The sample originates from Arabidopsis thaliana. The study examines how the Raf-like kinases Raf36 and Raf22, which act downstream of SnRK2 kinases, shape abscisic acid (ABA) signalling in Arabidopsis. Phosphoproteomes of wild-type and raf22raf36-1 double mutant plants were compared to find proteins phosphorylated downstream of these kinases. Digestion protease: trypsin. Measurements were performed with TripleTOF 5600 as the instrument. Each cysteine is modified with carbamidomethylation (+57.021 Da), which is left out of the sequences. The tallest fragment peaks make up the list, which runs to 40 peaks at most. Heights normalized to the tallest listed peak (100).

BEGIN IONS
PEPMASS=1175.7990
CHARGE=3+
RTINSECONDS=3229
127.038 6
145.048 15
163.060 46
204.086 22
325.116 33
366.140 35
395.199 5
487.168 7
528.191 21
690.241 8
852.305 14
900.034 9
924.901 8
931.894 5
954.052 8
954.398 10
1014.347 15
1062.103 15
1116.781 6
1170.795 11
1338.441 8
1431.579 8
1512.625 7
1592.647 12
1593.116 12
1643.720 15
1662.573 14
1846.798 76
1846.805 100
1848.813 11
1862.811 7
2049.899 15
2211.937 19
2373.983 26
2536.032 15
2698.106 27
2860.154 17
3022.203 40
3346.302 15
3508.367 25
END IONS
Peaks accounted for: none made
Possible identities: no reliable match
Measured neutral mass: 3524.375 Da